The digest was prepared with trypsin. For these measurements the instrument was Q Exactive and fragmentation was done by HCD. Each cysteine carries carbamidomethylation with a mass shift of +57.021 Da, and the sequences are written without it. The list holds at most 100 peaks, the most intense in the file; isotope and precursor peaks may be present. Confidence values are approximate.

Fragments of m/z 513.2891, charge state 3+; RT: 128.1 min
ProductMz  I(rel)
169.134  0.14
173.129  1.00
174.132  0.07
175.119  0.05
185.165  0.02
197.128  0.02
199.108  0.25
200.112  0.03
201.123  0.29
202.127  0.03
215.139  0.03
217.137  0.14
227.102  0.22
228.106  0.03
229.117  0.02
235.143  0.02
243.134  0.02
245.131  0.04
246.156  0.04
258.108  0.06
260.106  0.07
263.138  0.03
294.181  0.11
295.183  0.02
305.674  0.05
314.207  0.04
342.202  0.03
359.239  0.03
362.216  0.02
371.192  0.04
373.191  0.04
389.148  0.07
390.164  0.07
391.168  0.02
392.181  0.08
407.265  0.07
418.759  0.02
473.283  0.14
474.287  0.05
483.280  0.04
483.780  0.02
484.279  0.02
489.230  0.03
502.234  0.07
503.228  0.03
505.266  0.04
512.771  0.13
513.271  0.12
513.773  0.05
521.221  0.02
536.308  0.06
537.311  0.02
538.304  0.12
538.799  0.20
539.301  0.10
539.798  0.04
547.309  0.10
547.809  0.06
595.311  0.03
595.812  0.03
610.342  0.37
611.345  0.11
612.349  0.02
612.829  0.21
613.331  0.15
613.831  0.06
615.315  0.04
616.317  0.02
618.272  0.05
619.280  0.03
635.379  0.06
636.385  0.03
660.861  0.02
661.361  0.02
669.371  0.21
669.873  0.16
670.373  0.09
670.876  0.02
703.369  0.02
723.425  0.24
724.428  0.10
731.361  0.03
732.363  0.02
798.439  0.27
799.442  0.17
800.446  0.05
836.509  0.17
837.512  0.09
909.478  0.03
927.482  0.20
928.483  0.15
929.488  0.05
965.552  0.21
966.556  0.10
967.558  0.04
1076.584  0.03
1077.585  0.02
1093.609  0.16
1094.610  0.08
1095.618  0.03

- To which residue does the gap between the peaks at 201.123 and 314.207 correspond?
  Here the gap is 113.084, a match for leucine or isoleucine (L/I) with its residue mass of 113.084.

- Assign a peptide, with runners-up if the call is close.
  TVLMQELIHNIAR, probability 0.99

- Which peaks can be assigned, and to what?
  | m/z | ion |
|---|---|
| 173.129 | a2 |
| 174.132 | a2 M+1 |
| 175.119 | y1 |
| 201.123 | b2 |
| 202.127 | b2 M+1 |
| 215.139 | int. EL-CO |
| 217.137 | int. LM-CO |
| 243.134 | int. EL |
| 245.131 | int. LM |
| 246.156 | y2 |
| 258.108 | int. QE |
| 260.106 | int. MQ |
| 305.674 | y5++ |
| 314.207 | b3 |
| 359.239 | y3 |
| 362.216 | y6++ |
| 371.192 | int. QEL |
| 373.191 | int. LMQ |
| 389.148 | int. MQE |
| 418.759 | y7++ |
| 473.283 | y4 |
| 474.287 | y4 M+1 |
| 483.280 | y8++ |
| 483.780 | y8++ M+1 |
| 484.279 | int. QELI |
| 502.234 | int. LMQE |
| 538.304 | y9-H2O++ |
| 538.799 | y9-NH3++ |
| 539.301 | y9-NH3++ M+1 |
| 539.798 | y9-NH3++ M+2 |
| 547.309 | y9++ |
| 547.809 | y9++ M+1 |
| 610.342 | y5 |
| 611.345 | y5 M+1 |
| 612.349 | y5 M+2 |
| 612.829 | y10++ |
| 613.331 | y10++ M+1 |
| 613.831 | y10++ M+2 |
| 660.861 | y11-NH3++ |
| 661.361 | y11-NH3++ M+1 |
| 669.371 | y11++ |
| 669.873 | y11++ M+1 |
| 670.373 | y11++ M+2 |
| 670.876 | y11++ M+3 |
| 723.425 | y6 |
| 724.428 | y6 M+1 |
| 836.509 | y7 |
| 837.512 | y7 M+1 |
| 965.552 | y8 |
| 966.556 | y8 M+1 |
| 967.558 | y8 M+2 |
| 1076.584 | y9-NH3 |
| 1077.585 | y9-NH3 M+1 |
| 1093.609 | y9 |
| 1094.610 | y9 M+1 |
| 1095.618 | y9 M+2 |

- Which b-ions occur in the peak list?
  b2 and b3.

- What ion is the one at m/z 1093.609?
  The ion observed at m/z 1093.609 is y9. It represents the last 9 residues (QELIHNIAR), charge 1+.

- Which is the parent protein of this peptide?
  ATP synthase subunit beta (atpD, O67828), residues 170 to 182.